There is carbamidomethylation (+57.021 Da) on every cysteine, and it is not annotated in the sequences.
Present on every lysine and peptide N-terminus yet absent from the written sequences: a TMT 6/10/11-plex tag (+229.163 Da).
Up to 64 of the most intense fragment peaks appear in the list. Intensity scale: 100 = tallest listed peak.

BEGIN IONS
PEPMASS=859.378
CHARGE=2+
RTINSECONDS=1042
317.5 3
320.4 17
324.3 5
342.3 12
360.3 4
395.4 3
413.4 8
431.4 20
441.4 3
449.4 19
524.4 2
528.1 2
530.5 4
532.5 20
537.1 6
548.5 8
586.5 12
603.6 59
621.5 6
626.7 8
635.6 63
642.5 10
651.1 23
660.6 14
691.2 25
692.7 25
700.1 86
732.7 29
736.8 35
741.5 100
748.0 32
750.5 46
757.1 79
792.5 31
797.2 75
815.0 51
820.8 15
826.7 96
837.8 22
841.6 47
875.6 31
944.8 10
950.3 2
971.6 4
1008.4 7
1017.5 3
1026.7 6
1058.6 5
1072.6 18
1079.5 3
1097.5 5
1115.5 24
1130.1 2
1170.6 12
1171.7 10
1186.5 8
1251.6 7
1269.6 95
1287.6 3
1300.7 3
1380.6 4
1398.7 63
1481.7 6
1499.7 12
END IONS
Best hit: SNTAGSQS[Phospho]QVETEA 85% or SNTAGS[Phospho]QSQVETEA 15%
Positional isomers that this scan does not fully resolve.
Intensity explained: 34%; Protein match: Peptidyl-prolyl cis-trans isomerase FKBP4 (FKBP4, Q02790); Residues: 446-459; Precursor neutral mass: 1716.741 Da; Stretches of unproven order: S8-Q9, E13-A14
Peak assignments (first sequence): b1 = 317.5 | y3 = 320.4 | b2-H2O = 413.4 | b2 = 431.4 | y4 = 449.4 | y5-H2O = 530.5 | b3 = 532.5 | y5 = 548.5 | b4-NH3 = 586.5 | b4 = 603.6 | b5-H2O = 642.5 | b5 = 660.6 | b7 = 875.6 | b8-H3PO4 = 944.8 | y8 = 971.6 | y10-H3PO4 = 1017.5 | y9 = 1058.6 | b9-H3PO4 = 1072.6 | y10-H2O = 1097.5 | y10 = 1115.5 | b9 = 1170.6 | y11 = 1186.5 | b10-H2O = 1251.6 | b10 = 1269.6 | y12 = 1287.6 | b11-H3PO4 = 1300.7 | b11-H2O = 1380.6 | b11 = 1398.7 | b12-H2O = 1481.7 | b12 = 1499.7

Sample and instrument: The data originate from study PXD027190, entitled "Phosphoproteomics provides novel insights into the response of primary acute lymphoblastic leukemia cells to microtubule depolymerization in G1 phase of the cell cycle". The sample derives from Homo sapiens. Sample details: strain: ALL-5 primary acute lymphoblastic leukemia cells; material: cells (G1 phase, elutriated); health: acute lymphoblastic leukemia; medium: Iscove's Modified Dulbecco's Medium with supplements; extract: phosphopeptide enriched (TiO2 and Fe-NTA). Protease: trypsin. MS used: Orbitrap Fusion Lumos. Fragments were measured at unit resolution, so match them within 0.5 m/z.